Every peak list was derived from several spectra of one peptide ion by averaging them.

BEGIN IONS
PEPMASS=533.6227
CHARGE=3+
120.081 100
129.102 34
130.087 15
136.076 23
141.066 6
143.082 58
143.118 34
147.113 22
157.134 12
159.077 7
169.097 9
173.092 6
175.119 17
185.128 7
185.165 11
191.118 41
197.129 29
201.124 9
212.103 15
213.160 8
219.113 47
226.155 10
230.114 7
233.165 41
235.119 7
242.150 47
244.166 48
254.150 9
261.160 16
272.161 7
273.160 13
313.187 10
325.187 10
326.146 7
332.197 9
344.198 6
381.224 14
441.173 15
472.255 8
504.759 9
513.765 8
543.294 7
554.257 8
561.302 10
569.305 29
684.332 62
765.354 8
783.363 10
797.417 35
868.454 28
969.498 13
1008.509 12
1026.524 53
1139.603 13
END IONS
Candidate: AAVAFLGTAIDSTHPK
ID confidence: confident
Modifications: none | Molecular formula: C72H115N19O22 | Calculated monoisotopic mass: 1597.8464 Da | Backbone bonds with an ion: 13 of 15
Labelled peaks:
- immonium F, 120.081
- y1-H2O, 129.102
- y1-NH3, 130.087
- internal-GT-H2O, 141.066
- b2, 143.082
- y1, 147.113
- internal-AI-CO, 157.134
- internal-GT, 159.077
- internal-TA, 173.092
- internal-AI, 185.128
- y3^2, 191.118
- internal-GTA-H2O, 212.103
- internal-AF, 219.113
- y2-H2O, 226.155
- internal-GTA, 230.114
- internal-FL-CO, 233.165
- internal-HP, 235.119
- b3, 242.150
- y2, 244.166
- internal-LGT-H2O, 254.150
- internal-FL, 261.160
- internal-LGT, 272.161
- b4, 313.187
- internal-STH, 326.146
- internal-AFL, 332.197
- y3, 381.224
- internal-DSTH, 441.173
- y10-H2O^2, 504.759
- y10^2, 513.765
- y11-H2O^2, 561.302
- y5, 569.305
- y6, 684.332
- y7, 797.417
- y8, 868.454
- y9, 969.498
- y10-H2O, 1008.509
- y10, 1026.524
- y11, 1139.603

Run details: The origin of the sample is Escherichia coli. Fragmentation was carried out by HCD.